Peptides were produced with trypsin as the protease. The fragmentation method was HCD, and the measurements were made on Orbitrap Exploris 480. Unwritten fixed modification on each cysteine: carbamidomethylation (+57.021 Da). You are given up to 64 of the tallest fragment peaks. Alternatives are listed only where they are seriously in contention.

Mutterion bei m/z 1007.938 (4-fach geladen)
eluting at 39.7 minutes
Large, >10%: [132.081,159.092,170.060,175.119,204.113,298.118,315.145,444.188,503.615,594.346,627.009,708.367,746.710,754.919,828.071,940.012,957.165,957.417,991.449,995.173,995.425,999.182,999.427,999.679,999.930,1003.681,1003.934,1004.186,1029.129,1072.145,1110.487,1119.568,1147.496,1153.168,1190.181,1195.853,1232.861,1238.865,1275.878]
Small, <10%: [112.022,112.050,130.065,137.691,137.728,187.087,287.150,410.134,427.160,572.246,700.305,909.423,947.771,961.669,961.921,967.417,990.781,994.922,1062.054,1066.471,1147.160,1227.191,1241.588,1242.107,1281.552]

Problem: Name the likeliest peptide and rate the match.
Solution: WQEQQDEDEDEDEDDEDEQIPSHPPRRPSHGKR
Estimated confidence: 99%

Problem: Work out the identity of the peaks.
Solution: imm(W) = 159.092, prec-NH3 4+ 2nd isotope = 1004.186, prec-NH3 4+ isotope = 1003.934, y31 3+ = 1238.865, b2 = 315.145, b2-NH3 = 298.118, prec-NH3 4+ = 1003.681, y28 3+ = 1110.487, y13 3+ = 503.615, y1 = 175.119, b3 = 444.188, y16 3+ = 627.009, y29 3+ = 1153.168, y30 3+ = 1195.853, y27 3+ = 1072.145, y19 3+ = 746.710, y13 2+ = 754.919, y10 2+ = 594.346, y16 2+ = 940.012, y18 3+ = 708.367, y26 3+ = 1029.129, y19 2+ = 1119.568, y21 3+ = 828.071, a2 = 287.150, y25 3+ = 990.781, y23 3+ = 909.423, b4 = 572.246, y18 2+ = 1062.054, y24 3+ = 947.771, b3-NH3 = 427.160, y32 3+ = 1281.552, b5 = 700.305, y21 2+ = 1241.588

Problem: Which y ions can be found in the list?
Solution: y1, y10, y13, y16, y18, y19, y21, y23, y24, y25, y26, y27, y28, y29, y30, y31 and y32.